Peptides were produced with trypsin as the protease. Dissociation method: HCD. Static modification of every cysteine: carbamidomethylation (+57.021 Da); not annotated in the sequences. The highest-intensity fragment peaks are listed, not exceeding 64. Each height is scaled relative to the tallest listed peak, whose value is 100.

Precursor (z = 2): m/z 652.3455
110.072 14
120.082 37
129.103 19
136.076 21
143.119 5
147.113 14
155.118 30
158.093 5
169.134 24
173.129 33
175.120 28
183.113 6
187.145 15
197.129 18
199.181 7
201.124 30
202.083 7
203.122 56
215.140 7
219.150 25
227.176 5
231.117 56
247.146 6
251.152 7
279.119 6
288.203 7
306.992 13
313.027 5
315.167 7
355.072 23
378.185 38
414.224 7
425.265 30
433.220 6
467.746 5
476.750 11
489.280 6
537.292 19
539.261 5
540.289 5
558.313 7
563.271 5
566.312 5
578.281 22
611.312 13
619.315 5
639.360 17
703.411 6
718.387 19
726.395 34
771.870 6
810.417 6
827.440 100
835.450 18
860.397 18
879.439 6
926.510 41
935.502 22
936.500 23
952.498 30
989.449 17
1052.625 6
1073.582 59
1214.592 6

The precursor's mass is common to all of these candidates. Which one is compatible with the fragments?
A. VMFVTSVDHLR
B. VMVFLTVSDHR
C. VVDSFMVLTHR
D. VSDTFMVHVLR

VMFVTSVDHLR (A). b and y ions matched: 14 for A, 6 for B, 1 for C and 2 for D.

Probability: 99%
Annotated peaks: 110.072 (imm H), 120.082 (imm F), 158.093 (y1-NH3), 173.129 (int. VT-CO), 175.120 (y1), 183.113 (int. VT-H2O), 201.124 (int. VT), 203.122 (a2), 219.150 (int. FV-CO), 231.117 (b2), 247.146 (int. FV), 251.152 (int. HL), 279.119 (int. MF), 288.203 (y2), 378.185 (b3), 414.224 (y7^2), 425.265 (y3), 537.292 (y9^2), 540.289 (y4), 639.360 (y5), 726.395 (y6), 810.417 (y7-NH3), 827.440 (y7), 879.439 (b8), 926.510 (y8), 1073.582 (y9)